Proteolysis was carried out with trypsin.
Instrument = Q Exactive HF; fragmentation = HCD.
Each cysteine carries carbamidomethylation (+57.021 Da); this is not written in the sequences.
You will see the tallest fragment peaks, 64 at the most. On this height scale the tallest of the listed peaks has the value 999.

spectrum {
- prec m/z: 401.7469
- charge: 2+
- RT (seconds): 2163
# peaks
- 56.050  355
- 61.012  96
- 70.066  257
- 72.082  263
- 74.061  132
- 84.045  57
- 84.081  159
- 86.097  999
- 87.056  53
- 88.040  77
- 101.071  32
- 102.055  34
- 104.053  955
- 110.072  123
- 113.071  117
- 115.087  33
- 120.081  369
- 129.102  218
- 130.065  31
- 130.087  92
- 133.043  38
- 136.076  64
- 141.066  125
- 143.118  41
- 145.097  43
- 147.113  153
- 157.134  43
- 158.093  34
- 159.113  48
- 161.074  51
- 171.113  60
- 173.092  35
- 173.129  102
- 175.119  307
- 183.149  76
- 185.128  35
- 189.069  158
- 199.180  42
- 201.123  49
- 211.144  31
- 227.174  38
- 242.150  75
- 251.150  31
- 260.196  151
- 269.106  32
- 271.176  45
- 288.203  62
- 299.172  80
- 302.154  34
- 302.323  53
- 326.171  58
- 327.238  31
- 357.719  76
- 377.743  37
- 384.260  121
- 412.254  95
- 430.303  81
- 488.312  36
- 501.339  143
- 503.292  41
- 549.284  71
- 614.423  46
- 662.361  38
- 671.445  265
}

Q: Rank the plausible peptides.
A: MGLAGIIK
Conf.: 99%

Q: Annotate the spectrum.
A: [(86.10, "L/I immonium"), (104.05, "M immonium"), (671.45, "y7"), (129.10, "y1-H2O"), (84.08, "K-NH3 immonium"), (189.07, "b2"), (147.11, "y1"), (260.20, "y2"), (501.34, "y5"), (130.09, "y1-NH3"), (430.30, "y4"), (299.17, "int GLAG"), (242.15, "int GLA"), (171.11, "int GL"), (161.07, "a2"), (614.42, "y6"), (157.13, "int LA-CO"), (199.18, "int II-CO"), (143.12, "int GL-CO"), (227.17, "int II"), (185.13, "int LA"), (302.15, "b3")]

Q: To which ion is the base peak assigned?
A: mz=86.097; ion=L/I immonium; description=the immonium ion of leucine or isoleucine

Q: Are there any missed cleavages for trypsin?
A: None present.

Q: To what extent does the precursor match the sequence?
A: theoretical_mz=401.7464; error=+1.2 ppm.

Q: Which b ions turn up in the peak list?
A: b2 and b3.